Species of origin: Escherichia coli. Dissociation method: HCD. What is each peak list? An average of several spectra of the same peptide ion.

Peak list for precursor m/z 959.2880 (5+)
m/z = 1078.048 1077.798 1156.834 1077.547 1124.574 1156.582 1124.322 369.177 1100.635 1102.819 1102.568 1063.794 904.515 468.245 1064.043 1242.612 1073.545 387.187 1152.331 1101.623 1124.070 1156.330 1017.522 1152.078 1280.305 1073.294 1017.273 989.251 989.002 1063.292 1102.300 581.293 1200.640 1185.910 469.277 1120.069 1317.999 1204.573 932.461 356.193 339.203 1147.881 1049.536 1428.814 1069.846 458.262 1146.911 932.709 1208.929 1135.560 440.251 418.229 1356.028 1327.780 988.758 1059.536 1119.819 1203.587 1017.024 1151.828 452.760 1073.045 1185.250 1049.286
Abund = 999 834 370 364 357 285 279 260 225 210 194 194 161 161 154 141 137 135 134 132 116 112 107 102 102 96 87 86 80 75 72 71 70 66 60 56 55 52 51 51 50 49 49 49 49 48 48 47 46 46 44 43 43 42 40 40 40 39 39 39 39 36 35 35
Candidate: AVESVGGQLLITADHGNAEQMRDPATGQAHTAHTNLPVPLIYVGDK
Confidence in the match: highly likely, 90%
PTMs: none
Chemical formula: C207H331N61O68S
Monoisotopic mass: 4791.4039 Da
Share of listed intensity explained: 22%
Source protein: 2,3-bisphosphoglycerate-independent phosphoglycerate mutase (gpmI, P37689)
Protein positions: 431-476
Order not shown by the fragments: A1-S4, V5-L9, H15-D23, P24-H33, T34-L36, P37-V38, P39-I41, V43-K46
Fragment annotation:
418.229 y4
581.293 y5
904.515 y8
452.760 y8²⁺
1100.635 y10
1428.814 y13
1200.640 y23²⁺
1146.911 y32³⁺
1185.250 y33³⁺
1208.929 y34³⁺
1242.612 y35³⁺
1280.305 y36³⁺
1317.999 y37³⁺
387.187 b4
369.177 b4-H2O
468.245 b5-H2O
356.193 internal-GGQL
1101.623 y10 M+1